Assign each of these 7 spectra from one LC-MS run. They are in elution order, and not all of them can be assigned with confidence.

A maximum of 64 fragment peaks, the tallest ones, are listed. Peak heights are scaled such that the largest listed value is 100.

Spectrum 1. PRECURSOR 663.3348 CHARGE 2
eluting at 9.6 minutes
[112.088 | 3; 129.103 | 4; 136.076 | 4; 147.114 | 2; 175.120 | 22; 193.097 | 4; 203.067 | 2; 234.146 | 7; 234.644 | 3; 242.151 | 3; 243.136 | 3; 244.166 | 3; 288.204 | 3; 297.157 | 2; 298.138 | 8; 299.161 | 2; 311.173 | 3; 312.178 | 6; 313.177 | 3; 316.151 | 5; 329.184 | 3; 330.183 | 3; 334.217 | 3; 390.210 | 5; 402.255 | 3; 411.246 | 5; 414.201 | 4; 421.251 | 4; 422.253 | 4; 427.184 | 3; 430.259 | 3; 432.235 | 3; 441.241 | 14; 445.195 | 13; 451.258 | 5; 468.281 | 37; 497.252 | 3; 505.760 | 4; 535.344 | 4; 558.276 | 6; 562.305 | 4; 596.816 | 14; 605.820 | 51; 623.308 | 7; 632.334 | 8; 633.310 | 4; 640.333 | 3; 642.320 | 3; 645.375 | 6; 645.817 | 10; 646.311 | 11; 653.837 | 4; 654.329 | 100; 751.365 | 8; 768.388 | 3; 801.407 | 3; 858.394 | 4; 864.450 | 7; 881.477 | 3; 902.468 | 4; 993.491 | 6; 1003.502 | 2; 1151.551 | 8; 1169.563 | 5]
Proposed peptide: DSIELQGDHRR [0.99]
Modifications: none | Precursor error: +5.0 ppm | Matched intensity: 71%
Annotated peaks: 175.120 [y(1) +R], 468.281 [y(3) +HR], 640.333 [y(5) +GD], 768.388 [y(6) +Q], 881.477 [y(7) +L], 441.241 [y(7)++], 505.760 [y(8)++ +E], 562.305 [y(9)++ +I], 605.820 [y(10)++ +S], 203.067 [b(2) +DS], 316.151 [b(3) +I], 445.195 [b(4) +E], 558.276 [b(5) +L], 858.394 [b(8) +QGD], 1151.551 [b(10) +HR], 451.258 [y(3)-NH3], 623.308 [y(5)-NH3], 751.365 [y(6)-NH3], 864.450 [y(7)-NH3], 432.235 [y(7)-H2O++], 993.491 [y(8)-NH3], 497.252 [y(8)-NH3++], 596.816 [y(10)-H2O++], 298.138 [b(3)-H2O], 427.184 [b(4)-H2O], 654.329 [p-H2O++], 242.151 [LQ internal], 243.136 [IE internal], 414.201 [LQGD internal], 112.088 [R-NH3 immonium]

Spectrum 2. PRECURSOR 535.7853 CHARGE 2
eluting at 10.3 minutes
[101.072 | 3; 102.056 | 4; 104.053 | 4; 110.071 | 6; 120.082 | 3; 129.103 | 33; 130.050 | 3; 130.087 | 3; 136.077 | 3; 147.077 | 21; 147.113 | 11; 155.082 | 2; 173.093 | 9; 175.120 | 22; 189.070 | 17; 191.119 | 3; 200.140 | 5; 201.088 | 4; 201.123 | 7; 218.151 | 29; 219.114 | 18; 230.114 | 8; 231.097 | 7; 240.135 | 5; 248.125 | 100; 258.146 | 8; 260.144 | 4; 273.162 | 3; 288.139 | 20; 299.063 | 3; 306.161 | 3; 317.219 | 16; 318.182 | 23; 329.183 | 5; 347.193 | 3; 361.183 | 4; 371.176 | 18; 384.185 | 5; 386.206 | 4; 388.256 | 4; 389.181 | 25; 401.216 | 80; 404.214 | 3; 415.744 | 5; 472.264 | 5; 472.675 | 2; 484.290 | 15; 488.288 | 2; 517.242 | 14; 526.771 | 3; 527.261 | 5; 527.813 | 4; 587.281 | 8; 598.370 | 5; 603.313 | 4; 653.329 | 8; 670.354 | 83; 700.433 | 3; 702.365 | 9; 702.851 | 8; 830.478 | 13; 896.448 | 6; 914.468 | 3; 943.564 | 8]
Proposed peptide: RVLDADPER [0.98]
Modifications: none | Precursor error: +4.1 ppm | Matched intensity: 30%
Annotated peaks: 175.120 [y(1) +R], 401.216 [y(3) +PE], 587.281 [y(5) +AD], 914.468 [y(8) +VLD], 484.290 [b(4)], 670.354 [b(6) +AD], 896.448 [b(8) +PE], 384.185 [y(3)-NH3], 653.329 [b(6)-NH3], 102.056 [E immonium]
Likely co-fragmented peptide: KIKVDEAIR, charge 2, m/z 536.33; its peaks: 488.288 [y(4)], 603.313 [y(5)], 830.478 [y(7)], 943.564 [y(8)]

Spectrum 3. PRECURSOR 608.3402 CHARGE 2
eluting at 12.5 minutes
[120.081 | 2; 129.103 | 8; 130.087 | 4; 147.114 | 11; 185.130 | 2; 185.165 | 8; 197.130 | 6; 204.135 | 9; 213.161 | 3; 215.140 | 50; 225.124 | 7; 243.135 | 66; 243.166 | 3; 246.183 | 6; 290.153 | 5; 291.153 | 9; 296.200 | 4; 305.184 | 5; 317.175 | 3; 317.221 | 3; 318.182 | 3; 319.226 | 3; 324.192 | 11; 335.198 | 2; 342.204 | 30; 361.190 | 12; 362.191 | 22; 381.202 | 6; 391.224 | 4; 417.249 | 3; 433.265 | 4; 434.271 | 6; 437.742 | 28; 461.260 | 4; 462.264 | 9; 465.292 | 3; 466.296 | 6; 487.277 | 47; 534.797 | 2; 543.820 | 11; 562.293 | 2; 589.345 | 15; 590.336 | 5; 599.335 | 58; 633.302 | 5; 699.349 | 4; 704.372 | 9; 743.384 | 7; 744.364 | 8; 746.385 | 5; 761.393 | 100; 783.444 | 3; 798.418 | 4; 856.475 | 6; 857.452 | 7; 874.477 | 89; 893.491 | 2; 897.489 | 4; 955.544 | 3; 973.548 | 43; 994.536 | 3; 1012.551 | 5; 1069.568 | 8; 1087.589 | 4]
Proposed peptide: ELVIGDRQTGK [0.99]
Modifications: none | Precursor error: +3.2 ppm | Matched intensity: 81%
Annotated peaks: 147.114 [y(1) +K], 204.135 [y(2) +G], 305.184 [y(3) +T], 589.345 [y(5) +RQ], 704.372 [y(6) +D], 761.393 [y(7) +G], 381.202 [y(7)++], 874.477 [y(8) +I], 437.742 [y(8)++], 973.548 [y(9) +V], 487.277 [y(9)++], 543.820 [y(10)++ +L], 243.135 [b(2) +EL], 342.204 [b(3) +V], 783.444 [b(7)], 1012.551 [b(9) +QT], 1069.568 [b(10) +G], 129.103 [y(1)-H2O], 130.087 [y(1)-NH3], 743.384 [y(7)-H2O], 744.364 [y(7)-NH3], 856.475 [y(8)-H2O], 857.452 [y(8)-NH3], 955.544 [y(9)-H2O], 225.124 [b(2)-H2O], 324.192 [b(3)-H2O], 893.491 [b(8)-H2O], 994.536 [b(9)-H2O], 215.140 [a(2)], 599.335 [p-H2O++], 185.165 [LV-CO internal], 213.161 [LV internal]

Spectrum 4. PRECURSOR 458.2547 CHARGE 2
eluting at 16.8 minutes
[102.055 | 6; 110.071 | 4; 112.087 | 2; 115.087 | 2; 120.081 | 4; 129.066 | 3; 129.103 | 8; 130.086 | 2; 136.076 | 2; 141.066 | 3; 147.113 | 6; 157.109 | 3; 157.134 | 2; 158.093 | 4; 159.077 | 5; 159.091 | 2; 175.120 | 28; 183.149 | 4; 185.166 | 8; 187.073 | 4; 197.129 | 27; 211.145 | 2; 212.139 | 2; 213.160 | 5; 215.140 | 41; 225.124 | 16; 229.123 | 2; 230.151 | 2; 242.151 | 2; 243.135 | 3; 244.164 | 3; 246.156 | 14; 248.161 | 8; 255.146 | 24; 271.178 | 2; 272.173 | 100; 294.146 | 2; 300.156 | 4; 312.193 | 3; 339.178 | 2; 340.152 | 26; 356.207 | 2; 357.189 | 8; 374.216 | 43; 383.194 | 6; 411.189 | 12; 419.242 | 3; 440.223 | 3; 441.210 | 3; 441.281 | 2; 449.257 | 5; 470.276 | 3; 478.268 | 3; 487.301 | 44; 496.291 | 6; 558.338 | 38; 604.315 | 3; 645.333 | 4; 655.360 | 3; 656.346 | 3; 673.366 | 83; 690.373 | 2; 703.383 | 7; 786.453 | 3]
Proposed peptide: ELDALQAR [0.90]
Modifications: none | Precursor error: +13.9 ppm | Matched intensity: 59%
Annotated peaks: 175.120 [y(1) +R], 246.156 [y(2) +A], 374.216 [y(3) +Q], 487.301 [y(4) +L], 558.338 [y(5) +A], 673.366 [y(6) +D], 786.453 [y(7) +L], 243.135 [b(2) +EL], 157.109 [y(1)-H2O], 158.093 [y(1)-NH3], 356.207 [y(3)-H2O], 357.189 [y(3)-NH3], 470.276 [y(4)-NH3], 655.360 [y(6)-H2O], 225.124 [b(2)-H2O], 340.152 [b(3)-H2O], 411.189 [b(4)-H2O], 102.055 [a(1)], 215.140 [a(2)], 159.077 [DA-CO internal], 187.073 [DA internal], 242.151 [LQ internal], 300.156 [LDA internal], 112.087 [R-NH3 immonium]

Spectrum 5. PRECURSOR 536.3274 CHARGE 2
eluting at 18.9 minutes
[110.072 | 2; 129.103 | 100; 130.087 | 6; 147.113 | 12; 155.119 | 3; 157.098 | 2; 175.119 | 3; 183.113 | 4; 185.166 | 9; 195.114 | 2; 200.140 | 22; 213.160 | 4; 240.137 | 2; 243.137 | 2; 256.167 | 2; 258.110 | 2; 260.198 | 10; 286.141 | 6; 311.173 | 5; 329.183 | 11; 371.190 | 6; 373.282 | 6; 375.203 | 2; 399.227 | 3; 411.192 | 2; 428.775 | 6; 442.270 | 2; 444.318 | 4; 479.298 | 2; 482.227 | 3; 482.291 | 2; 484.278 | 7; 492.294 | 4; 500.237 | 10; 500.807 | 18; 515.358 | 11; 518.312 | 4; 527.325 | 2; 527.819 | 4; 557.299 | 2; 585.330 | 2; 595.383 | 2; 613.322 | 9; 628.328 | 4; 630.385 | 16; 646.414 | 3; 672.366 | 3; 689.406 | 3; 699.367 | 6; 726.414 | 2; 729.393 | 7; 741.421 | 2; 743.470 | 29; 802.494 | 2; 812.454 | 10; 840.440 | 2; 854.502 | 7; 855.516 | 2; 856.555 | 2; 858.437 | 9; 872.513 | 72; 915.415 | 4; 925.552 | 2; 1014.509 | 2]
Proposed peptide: AKELDAALLK [0.99]
Modifications: none | Precursor error: +6.2 ppm | Matched intensity: 73%
Annotated peaks: 147.113 [y(1) +K], 260.198 [y(2) +L], 373.282 [y(3) +L], 444.318 [y(4) +A], 515.358 [y(5) +A], 630.385 [y(6) +D], 743.470 [y(7) +L], 872.513 [y(8) +E], 500.807 [y(9)++ +K], 200.140 [b(2) +AK], 329.183 [b(3) +E], 442.270 [b(4) +L], 557.299 [b(5) +D], 628.328 [b(6) +A], 699.367 [b(7) +A], 812.454 [b(8) +L], 129.103 [y(1)-H2O], 130.087 [y(1)-NH3], 854.502 [y(8)-H2O], 492.294 [y(9)-NH3++], 183.113 [b(2)-NH3], 311.173 [b(3)-H2O], 527.325 [p-H2O++], 527.819 [p-NH3++], 243.137 [EL internal], 256.167 [AAL internal], 258.110 [DAA internal]

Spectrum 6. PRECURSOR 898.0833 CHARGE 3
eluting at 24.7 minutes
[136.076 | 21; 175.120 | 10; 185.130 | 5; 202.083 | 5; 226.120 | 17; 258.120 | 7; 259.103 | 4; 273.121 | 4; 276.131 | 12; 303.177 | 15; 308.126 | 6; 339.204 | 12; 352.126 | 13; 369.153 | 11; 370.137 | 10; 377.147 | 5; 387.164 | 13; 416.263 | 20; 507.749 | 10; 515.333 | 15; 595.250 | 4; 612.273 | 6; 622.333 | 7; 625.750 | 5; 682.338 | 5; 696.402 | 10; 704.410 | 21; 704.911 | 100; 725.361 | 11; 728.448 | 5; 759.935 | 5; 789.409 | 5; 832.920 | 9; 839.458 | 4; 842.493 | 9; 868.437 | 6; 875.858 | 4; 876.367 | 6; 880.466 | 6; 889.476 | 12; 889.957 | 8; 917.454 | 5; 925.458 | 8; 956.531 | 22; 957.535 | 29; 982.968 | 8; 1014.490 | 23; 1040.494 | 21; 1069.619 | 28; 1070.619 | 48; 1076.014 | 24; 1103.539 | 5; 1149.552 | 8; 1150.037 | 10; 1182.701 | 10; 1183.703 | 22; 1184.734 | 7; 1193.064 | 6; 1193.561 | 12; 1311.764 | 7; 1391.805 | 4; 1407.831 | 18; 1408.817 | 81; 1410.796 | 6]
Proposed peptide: ALLPGDDHASASPADEMPSSGEVEGPR [0.60]; SGYSFANDNASGTGPYSVAEREQGVK isolated at M+1 [0.15]
Different peptides fit this precursor.
Annotated peaks, assuming the first: 175.120 [y(1) +R], 1014.490 [y(10)], 507.749 [y(10)++], 185.130 [b(2) +AL], 682.338 [b(7)], 725.361 [y(7)-H2O]
Likely co-fragmented peptide: GGSGQPQILNNNVVIQR, charge 2, m/z 897.49; its peaks: 202.083 [b(3)], 259.103 [b(4)], 303.177 [y(2)], 387.164 [b(5)], 416.263 [y(3)], 515.333 [y(4)], 612.273 [b(7)], 728.448 [y(6)], 842.493 [y(7)], 956.531 [y(8)], 1069.619 [y(9)], 1182.701 [y(10)]

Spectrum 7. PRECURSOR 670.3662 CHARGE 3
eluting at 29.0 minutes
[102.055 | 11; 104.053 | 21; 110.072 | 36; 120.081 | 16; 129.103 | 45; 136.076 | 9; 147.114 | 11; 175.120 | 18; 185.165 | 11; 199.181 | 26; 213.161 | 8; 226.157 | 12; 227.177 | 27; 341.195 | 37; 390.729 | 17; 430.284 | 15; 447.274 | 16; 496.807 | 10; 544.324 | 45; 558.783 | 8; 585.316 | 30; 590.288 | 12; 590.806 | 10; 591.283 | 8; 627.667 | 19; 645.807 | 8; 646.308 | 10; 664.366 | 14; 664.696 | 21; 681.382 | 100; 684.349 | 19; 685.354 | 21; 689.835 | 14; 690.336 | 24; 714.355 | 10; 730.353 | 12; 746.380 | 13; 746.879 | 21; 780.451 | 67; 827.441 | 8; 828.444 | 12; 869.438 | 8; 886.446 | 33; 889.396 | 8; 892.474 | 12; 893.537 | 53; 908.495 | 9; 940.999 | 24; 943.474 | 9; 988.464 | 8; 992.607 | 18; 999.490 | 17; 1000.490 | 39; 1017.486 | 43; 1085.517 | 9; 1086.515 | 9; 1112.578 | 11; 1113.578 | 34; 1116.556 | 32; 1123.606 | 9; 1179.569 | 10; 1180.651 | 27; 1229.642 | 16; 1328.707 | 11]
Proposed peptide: KPGFADNVGMVLVHNGVVR [0.99]
Modifications: none | Precursor error: +4.5 ppm | Matched intensity: 57%
Annotated peaks: 175.120 [y(1) +R], 430.284 [y(4) +GVV], 544.324 [y(5) +N], 681.382 [y(6) +H], 341.195 [y(6)++], 780.451 [y(7) +V], 390.729 [y(7)++], 893.537 [y(8) +L], 447.274 [y(8)++], 992.607 [y(9) +V], 496.807 [y(9)++], 892.474 [y(17)++], 940.999 [y(18)++ +P], 627.667 [y(18)+++], 226.157 [b(2) +KP], 730.353 [b(7)], 886.446 [b(9) +VG], 1017.486 [b(10) +M], 1116.556 [b(11) +V], 558.783 [b(11)++], 1229.642 [b(12) +L], 1328.707 [b(13) +V], 664.366 [p-H2O+++], 664.696 [p-NH3+++], 185.165 [VL-CO internal], 213.161 [VL internal], 104.053 [M immonium], 110.072 [H immonium], 120.081 [F immonium]

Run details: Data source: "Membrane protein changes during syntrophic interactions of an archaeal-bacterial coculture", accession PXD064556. Organisms in this study: Nitratidesulfovibrio vulgaris str. Hildenborough and Methanococcus maripaludis S2. Sample conditions: material: whole cells; medium: CCMA medium, anaerobic, 37 °C; time: stationary phase. The digesting enzyme was trypsin. The mass spectrometer used was Orbitrap Exploris 480, with HCD as the fragmentation method.